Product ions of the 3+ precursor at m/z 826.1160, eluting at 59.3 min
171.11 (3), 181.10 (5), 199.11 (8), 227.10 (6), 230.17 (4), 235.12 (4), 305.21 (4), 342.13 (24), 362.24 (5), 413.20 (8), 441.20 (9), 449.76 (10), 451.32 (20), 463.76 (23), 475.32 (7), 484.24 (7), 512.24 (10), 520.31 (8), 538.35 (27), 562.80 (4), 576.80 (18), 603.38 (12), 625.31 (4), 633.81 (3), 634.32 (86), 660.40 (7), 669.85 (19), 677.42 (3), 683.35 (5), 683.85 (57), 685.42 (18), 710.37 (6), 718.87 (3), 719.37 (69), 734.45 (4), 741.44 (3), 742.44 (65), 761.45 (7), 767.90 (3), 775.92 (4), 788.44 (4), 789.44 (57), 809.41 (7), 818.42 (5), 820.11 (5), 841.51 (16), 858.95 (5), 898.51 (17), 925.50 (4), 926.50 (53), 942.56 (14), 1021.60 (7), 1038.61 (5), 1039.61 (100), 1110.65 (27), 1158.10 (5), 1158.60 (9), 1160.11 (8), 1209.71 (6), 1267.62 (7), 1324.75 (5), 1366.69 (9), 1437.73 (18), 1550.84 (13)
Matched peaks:
y1	451.32
y2	538.35
y3	685.42
y4	742.44
y5	841.51
y6	942.56
y7	1039.61
y7^2	520.31
y8	1110.65
y9	1209.71
y10	1324.75
y12	1550.84
y12^2	775.92
b1	362.24
b2	475.32
b3	603.38
b4	660.40
b5	789.44
b6	926.50
b6^2	463.76
b8^2	576.80
b9	1267.62
b9^2	634.32
b10	1366.69
b10^2	683.85
b11	1437.73
b11^2	719.37
b12^2	767.90
b13^2	818.42
y7-18	1021.60
b9-18^2	625.31
b11-18^2	710.37
b13-18^2	809.41
b14-18^2	858.95
a5	761.45
a6	898.51
precursor-18^3	820.11
internal VA	171.11
internal PT-18	181.10
internal PT	199.11
internal PE	227.10
internal HP	235.12
internal PED	342.13
internal PEDV	441.20
internal PEDVA	512.24
intact tag	305.21
Call: [TMTpro]-GIQGEHPEDVAPTVGFSK[TMTpro]
Confidence: almost certain
Other candidates: none
PTMs: a TMTpro tag on the N-terminus and a TMTpro tag on K18 | Chemical formula: C98[13C]14H176N24[15N]4O34 | Calculated mass: 2475.3255 Da | Matched intensity: 89% | Backbone bonds with an ion: 16 of 17 | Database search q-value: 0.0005 | From protein: ADP-ribosylation factor-like protein 13B (Arl13b, Q640N2) | Species: Mus musculus | Residues the ladder does not order: P7-E8

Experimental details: The specimen is from Mus musculus. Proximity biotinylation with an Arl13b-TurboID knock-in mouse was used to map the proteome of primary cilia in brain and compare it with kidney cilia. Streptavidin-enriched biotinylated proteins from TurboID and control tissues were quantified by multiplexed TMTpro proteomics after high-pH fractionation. Recorded for this sample: extract: streptavidin-enriched biotinylated proteins; fraction: fraction 4. Cleaved with trypsin. For these spectra the fragmentation method was HCD.